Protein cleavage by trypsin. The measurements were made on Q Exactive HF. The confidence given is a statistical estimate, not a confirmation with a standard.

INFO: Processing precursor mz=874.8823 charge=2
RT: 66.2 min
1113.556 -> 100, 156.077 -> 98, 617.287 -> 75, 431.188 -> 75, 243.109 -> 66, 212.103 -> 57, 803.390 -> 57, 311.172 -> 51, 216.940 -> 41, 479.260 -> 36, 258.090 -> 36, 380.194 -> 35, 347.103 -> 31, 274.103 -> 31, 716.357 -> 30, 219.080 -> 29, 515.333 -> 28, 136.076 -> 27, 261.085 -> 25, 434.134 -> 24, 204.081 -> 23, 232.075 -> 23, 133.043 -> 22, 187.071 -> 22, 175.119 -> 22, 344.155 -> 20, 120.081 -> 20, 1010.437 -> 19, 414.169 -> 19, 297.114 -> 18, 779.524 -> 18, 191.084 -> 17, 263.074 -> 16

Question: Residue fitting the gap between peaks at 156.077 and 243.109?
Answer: The spacing comes out at 87.032. That corresponds to serine (S), residue mass 87.032.

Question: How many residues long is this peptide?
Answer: Residue count: 17.

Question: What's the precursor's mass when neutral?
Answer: Neutral mass = 2 × (m/z − 1.00728) = 1747.750 Da.

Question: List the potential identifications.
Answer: MSGEC(+57.02)APNVSVSVSTSH
Assignment confidence: 99%

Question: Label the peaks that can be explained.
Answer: 156.077 is y1 | 243.109 is y2 | 344.155 is y3 | 431.188 is y4 | 617.287 is y6 | 716.357 is y7 | 803.390 is y8 | 1113.556 is y11 | 219.080 is b2 | 258.090 is b3-H2O | 191.084 is a2 | 187.071 is internal GE | 204.081 is internal C(+57.02)A-CO | 212.103 is internal PN | 232.075 is internal C(+57.02)A | 274.103 is internal SGE | 311.172 is internal PNV | 347.103 is internal GEC(+57.02) | 434.134 is internal SGEC(+57.02) | 133.043 is imm C(cam)

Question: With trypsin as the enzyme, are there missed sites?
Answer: No, none.

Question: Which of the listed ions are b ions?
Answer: b2.

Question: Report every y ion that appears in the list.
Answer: y1, y2, y3, y4, y6, y7, y8 and y11.

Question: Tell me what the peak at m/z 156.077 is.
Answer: At m/z 156.077: y1, corresponding to the last residue (H), charge 1+.